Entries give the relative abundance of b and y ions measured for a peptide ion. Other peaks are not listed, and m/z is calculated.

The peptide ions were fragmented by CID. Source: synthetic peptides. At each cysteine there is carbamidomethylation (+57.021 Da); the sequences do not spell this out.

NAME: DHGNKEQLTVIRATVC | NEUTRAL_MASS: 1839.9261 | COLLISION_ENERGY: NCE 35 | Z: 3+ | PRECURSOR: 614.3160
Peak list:
mass=179.05;height=70 <y1> / mass=253.09;height=143 <b2> / mass=278.12;height=82 <y2> / mass=310.11;height=18 <b3> / mass=341.15;height=16 <b6++> / mass=360.20;height=3 <y6++> /
mass=379.16;height=19 <y3> / mass=405.18;height=26 <b7++> / mass=409.73;height=6 <y7++> / mass=424.16;height=38 <b4> / mass=450.20;height=25 <y4> / mass=460.26;height=12 <y8++> /
mass=461.72;height=120 <b8++> / mass=516.80;height=24 <y9++> / mass=561.78;height=142 <b10++> / mass=580.83;height=15 <y10++> / mass=606.30;height=97 <y5> / mass=618.32;height=4 <b11++> /
mass=645.35;height=9 <y11++> / mass=681.30;height=25 <b6> / mass=696.37;height=92 <b12++> / mass=709.40;height=18 <y12++> / mass=719.39;height=466 <y6> / mass=731.89;height=44 <b13++> /
mass=766.42;height=48 <y13++> / mass=782.42;height=247 <b14++> / mass=794.93;height=518 <y14++> / mass=809.35;height=52 <b7> / mass=818.46;height=336 <y7> / mass=831.95;height=999 <b15++> /
mass=863.46;height=3 <y15++> / mass=919.50;height=322 <y8> / mass=922.44;height=41 <b8> / mass=1023.49;height=10 <b9> / mass=1032.59;height=56 <y9> / mass=1122.55;height=5 <b10> /
mass=1160.65;height=7 <y10> / mass=1235.64;height=2 <b11> / mass=1289.69;height=4 <y11> / mass=1391.74;height=1 <b12>

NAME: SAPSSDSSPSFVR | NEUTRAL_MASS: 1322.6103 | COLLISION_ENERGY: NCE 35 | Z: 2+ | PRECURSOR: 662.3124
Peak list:
mass=256.13;height=5 <b3> / mass=274.19;height=5 <y2> / mass=343.16;height=3 <b4> / mass=346.69;height=1 <y6++> / mass=421.26;height=3 <y3> / mass=430.19;height=3 <b5> /
mass=491.24;height=7 <y9++> / mass=508.29;height=3 <y4> / mass=534.75;height=5 <y10++> / mass=545.22;height=6 <b6> / mass=583.28;height=999 <y11++> / mass=605.34;height=44 <y5> /
mass=618.80;height=6 <y12++> / mass=632.25;height=14 <b7> / mass=692.37;height=23 <y6> / mass=719.28;height=18 <b8> / mass=779.40;height=26 <y7> / mass=816.34;height=2 <b9> /
mass=894.43;height=19 <y8> / mass=903.37;height=3 <b10> / mass=981.46;height=15 <y9> / mass=1050.44;height=6 <b11> / mass=1068.50;height=11 <y10> / mass=1149.51;height=8 <b12> /
mass=1165.55;height=11 <y11>

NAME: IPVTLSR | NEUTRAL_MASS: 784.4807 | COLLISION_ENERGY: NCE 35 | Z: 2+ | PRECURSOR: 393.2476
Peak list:
mass=175.12;height=3 <y1> / mass=211.14;height=65 <b2> / mass=238.65;height=1 <y4++> / mass=262.15;height=14 <y2> / mass=288.18;height=20 <y5++> / mass=310.21;height=25 <b3> /
mass=336.71;height=999 <y6++> / mass=375.24;height=38 <y3> / mass=411.26;height=8 <b4> / mass=476.28;height=164 <y4> / mass=524.34;height=4 <b5> / mass=575.35;height=226 <y5> /
mass=611.38;height=1 <b6> / mass=672.40;height=149 <y6>

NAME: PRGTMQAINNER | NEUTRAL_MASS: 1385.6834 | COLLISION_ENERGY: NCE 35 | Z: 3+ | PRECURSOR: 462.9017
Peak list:
mass=156.09;height=1 <b3++> / mass=175.12;height=14 <y1> / mass=209.61;height=5 <y3++> / mass=254.16;height=12 <b2> / mass=266.63;height=37 <y4++> / mass=272.14;height=12 <b5++> /
mass=304.16;height=30 <y2> / mass=311.18;height=2 <b3> / mass=323.17;height=193 <y5++> / mass=336.17;height=365 <b6++> / mass=358.69;height=103 <y6++> / mass=371.69;height=504 <b7++> /
mass=412.23;height=19 <b4> / mass=418.20;height=124 <y3> / mass=422.72;height=36 <y7++> / mass=428.23;height=562 <b8++> / mass=485.25;height=78 <b9++> / mass=532.25;height=999 <y4> /
mass=542.27;height=29 <b10++> / mass=543.27;height=136 <b5> / mass=567.27;height=4 <y10++> / mass=606.79;height=22 <b11++> / mass=645.32;height=309 <y11++> / mass=645.33;height=309 <y5> /
mass=671.33;height=103 <b6> / mass=716.37;height=239 <y6> / mass=742.37;height=318 <b7> / mass=844.43;height=6 <y7> / mass=855.45;height=21 <b8> / mass=969.49;height=1 <b9>

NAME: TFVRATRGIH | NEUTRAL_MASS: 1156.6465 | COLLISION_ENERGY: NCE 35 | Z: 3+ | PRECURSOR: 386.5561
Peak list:
mass=156.08;height=194 <y1> / mass=249.12;height=80 <b2> / mass=252.65;height=5 <b4++> / mass=269.16;height=11 <y2> / mass=288.17;height=3 <b5++> / mass=292.17;height=21 <y5++> /
mass=326.18;height=32 <y3> / mass=327.69;height=27 <y6++> / mass=338.69;height=13 <b6++> / mass=348.19;height=219 <b3> / mass=405.74;height=47 <y7++> / mass=416.74;height=43 <b7++> /
mass=445.25;height=178 <b8++> / mass=455.27;height=999 <y8++> / mass=482.28;height=11 <y4> / mass=501.80;height=625 <b9++> / mass=504.29;height=13 <b4> / mass=528.81;height=629 <y9++> /
mass=575.33;height=3 <b5> / mass=583.33;height=4 <y5> / mass=654.37;height=17 <y6> / mass=676.38;height=1 <b6> / mass=889.50;height=2 <b8>

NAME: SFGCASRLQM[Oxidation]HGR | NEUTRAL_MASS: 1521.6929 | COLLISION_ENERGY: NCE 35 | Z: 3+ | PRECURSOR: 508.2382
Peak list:
mass=175.12;height=12 <y1> / mass=185.10;height=4 <y3++> / mass=232.14;height=4 <y2> / mass=235.11;height=56 <b2> / mass=258.62;height=6 <y4++> / mass=292.13;height=14 <b3> /
mass=322.65;height=2 <y5++> / mass=369.20;height=17 <y3> / mass=379.19;height=11 <y6++> / mass=383.67;height=5 <b7++> / mass=440.21;height=8 <b8++> / mass=452.16;height=20 <b4> /
mass=457.24;height=15 <y7++> / mass=500.76;height=64 <y8++> / mass=504.24;height=1 <b9++> / mass=516.23;height=9 <y4> / mass=523.20;height=6 <b5> / mass=536.28;height=71 <y9++> /
mass=577.76;height=5 <b10++> / mass=610.23;height=4 <b6> / mass=616.29;height=91 <y10++> / mass=644.80;height=999 <y11++> / mass=646.29;height=146 <b11++> / mass=674.80;height=7 <b12++> /
mass=718.34;height=17 <y12++> / mass=757.38;height=3 <y6> / mass=766.33;height=4 <b7> / mass=879.41;height=2 <b8> / mass=913.48;height=1 <y7> / mass=1000.51;height=1 <y8> /
mass=1007.47;height=1 <b9> / mass=1154.51;height=1 <b10> / mass=1231.58;height=1 <y10>